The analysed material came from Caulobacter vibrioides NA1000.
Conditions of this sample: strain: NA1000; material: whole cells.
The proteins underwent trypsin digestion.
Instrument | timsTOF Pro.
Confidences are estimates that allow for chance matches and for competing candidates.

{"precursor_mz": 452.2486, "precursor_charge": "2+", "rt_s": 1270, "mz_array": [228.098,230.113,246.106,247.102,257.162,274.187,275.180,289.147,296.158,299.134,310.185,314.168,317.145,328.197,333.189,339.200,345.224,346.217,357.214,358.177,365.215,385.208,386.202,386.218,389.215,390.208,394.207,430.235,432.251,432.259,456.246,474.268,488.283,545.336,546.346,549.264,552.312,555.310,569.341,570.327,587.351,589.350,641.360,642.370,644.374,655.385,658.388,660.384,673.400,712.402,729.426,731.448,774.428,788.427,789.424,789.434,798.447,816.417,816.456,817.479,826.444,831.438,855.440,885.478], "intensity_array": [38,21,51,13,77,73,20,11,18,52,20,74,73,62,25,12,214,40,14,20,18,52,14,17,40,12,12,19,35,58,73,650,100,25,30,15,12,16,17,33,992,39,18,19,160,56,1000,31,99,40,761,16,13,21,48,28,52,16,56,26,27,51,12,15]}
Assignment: SSAALEAVR, 0.99
PTMs: none
Elemental formula: C37H66N12O14
Theoretical neutral mass: 902.4821 Da
Precursor error: +0.6 ppm
Cleavages seen: 7 of 8
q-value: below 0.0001
Order taken from the database: V8-R9
Explained peaks: 274.187 is y2; 345.224 is y3; 474.268 is y4; 587.351 is y5; 658.388 is y6; 729.426 is y7; 365.215 is y7++; 816.456 is y8; 246.106 is b3; 317.145 is b4; 257.162 is y2-NH3; 328.197 is y3-NH3; 569.341 is y5-H2O; 570.327 is y5-NH3; 641.360 is y6-NH3; 712.402 is y7-NH3; 798.447 is y8-H2O; 228.098 is b3-H2O; 299.134 is b4-H2O; 230.113 is int SAA; 314.168 is int ALE; 385.208 is int AALE